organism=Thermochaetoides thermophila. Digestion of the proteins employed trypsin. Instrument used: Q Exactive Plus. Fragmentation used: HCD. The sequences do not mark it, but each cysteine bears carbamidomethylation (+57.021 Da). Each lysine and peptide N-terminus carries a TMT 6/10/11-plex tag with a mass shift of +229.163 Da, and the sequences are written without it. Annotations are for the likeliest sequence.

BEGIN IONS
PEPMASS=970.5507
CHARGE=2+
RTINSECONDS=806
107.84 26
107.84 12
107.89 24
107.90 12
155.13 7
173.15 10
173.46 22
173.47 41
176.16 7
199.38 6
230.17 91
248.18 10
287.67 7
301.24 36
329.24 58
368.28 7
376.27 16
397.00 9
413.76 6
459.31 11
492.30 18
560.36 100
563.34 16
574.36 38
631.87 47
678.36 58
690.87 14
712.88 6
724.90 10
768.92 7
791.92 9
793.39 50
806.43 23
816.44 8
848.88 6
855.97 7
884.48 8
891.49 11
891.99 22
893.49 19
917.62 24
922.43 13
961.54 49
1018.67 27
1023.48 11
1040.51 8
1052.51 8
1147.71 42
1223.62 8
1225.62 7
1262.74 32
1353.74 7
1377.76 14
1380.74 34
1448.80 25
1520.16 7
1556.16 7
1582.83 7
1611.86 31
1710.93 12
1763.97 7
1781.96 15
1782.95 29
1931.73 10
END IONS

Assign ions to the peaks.
376.27 [y1], 560.36 [y3], 917.62 [y4], 1018.67 [y5], 1147.71 [y6], 574.36 [y6 2+], 1262.74 [y7], 631.87 [y7 2+], 1377.76 [y8], 1448.80 [y9], 724.90 [y9 2+], 1611.86 [y10], 806.43 [y10 2+], 329.24 [b1], 492.30 [b2], 563.34 [b3], 678.36 [b4], 793.39 [b5], 922.43 [b6], 1023.48 [b7], 1380.74 [b8], 690.87 [b8 2+], 301.24 [a1], 961.54 [precursor-H2O 2+], 459.31 [int(TK)], 230.17 [whole tag]

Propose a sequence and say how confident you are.
VYADDETKPSK
Chance of being right: 0.99